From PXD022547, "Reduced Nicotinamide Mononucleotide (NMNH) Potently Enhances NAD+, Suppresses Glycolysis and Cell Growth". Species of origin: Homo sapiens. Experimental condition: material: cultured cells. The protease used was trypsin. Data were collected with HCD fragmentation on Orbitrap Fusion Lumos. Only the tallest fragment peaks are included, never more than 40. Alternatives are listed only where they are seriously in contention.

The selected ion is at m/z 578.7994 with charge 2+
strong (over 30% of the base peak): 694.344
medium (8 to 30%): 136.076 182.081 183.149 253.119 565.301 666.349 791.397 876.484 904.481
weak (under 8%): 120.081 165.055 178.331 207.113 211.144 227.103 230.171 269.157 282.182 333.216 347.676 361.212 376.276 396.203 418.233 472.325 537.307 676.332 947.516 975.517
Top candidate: (tmt)-MGFEPLAY (0.99)
Calculated monoisotopic mass: 1155.5837 Da; Error: +0.5 ppm; Matched intensity: 92%; Bond coverage: 7 of 7; Protein: 4-hydroxyphenylpyruvate dioxygenase (HPD, P32754); Protein's organism: Homo sapiens; Residues the ladder does not order: none
What each peak is: y1 (182.081), y2 (253.119), b1 (361.212), b2 (418.233), b3 (565.301), b4 (694.344), b5 (791.397), b6 (904.481), b7 (975.517), b4-H2O (676.332), a1 (333.216), a3 (537.307), a4 (666.349), a6 (876.484), int(PL-CO) (183.149), int(PL) (211.144), int(EP) (227.103), int(PLA) (282.182), Imm-F (120.081), Imm-Y (136.076), cleaved tag (230.171)